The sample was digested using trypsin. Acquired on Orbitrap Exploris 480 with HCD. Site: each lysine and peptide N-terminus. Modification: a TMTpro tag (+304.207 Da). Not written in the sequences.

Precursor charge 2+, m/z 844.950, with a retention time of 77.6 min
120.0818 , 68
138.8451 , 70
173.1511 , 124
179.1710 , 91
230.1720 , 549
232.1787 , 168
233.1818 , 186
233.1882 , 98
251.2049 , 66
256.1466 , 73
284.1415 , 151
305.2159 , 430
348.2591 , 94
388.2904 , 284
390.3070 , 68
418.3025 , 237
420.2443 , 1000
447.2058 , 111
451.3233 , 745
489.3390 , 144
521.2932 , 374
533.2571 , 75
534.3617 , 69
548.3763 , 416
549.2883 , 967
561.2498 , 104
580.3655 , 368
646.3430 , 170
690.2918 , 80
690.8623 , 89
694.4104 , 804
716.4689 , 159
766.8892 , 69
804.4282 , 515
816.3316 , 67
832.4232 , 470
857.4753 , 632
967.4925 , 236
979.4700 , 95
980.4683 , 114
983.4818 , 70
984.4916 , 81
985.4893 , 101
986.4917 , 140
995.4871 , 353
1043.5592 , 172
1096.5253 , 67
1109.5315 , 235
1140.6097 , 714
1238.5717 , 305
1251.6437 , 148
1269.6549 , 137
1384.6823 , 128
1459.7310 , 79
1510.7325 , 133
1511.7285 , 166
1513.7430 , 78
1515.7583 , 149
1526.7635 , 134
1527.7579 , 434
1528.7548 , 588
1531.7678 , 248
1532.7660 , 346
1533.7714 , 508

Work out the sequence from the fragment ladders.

The precursor m/z of 844.950 at charge 2+ translates to a neutral mass of 1687.885 Da.

y series, reading in from the C-terminus, initial value water plus a proton (19.018):
y1 451.3233: +432.3055 = K(+304.21)
y2 580.3655: +129.0422 = E
y3 694.4104: +114.0449 = N
y4 857.4753: +163.0649 = Y
y5 1043.5592: +186.0839 = W
y6 1140.6097: +97.0505 = P
y7 1269.6549: +129.0452 = E
Last y ion to whole peptide (MH+): 419.24 = D with the terminal +304.21

b fragments, read from the N-terminus, starting with one proton (1.007):
b1 420.2443: +419.2370 = D with the terminal +304.21
b2 549.2883: +129.0440 = E
b3 646.3430: +97.0547 = P
b4 832.4232: +186.0802 = W
b5 995.4871: +163.0639 = Y
b6 1109.5315: +114.0444 = N
b7 1238.5717: +129.0402 = E
How far from the last b ion to MH+ minus water? 432.31 = K(+304.21)

Peptide matched to the spectrum: DEPWYNEK, computed mass 1687.870 Da.

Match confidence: 0.99
Ions assigned:
mz,ion
420.2443,b1+
549.2883,b2+
694.4104,y3+
451.3233,y1+
1140.6097,y6+
857.4753,y4+
804.4282,a4+
832.4232,b4+
305.2159,intact tag
521.2932,a2+
580.3655,y2+
995.4871,b5+
1238.5717,b7+
967.4925,a5+
1109.5315,b6+
1043.5592,y5+
646.3430,b3+
284.1415,int. PW
1251.6437,y7-H2O+
1269.6549,y7+
447.2058,int. PWY
561.2498,int. PWYN
690.2918,int. PWYNE
256.1466,int. PW-CO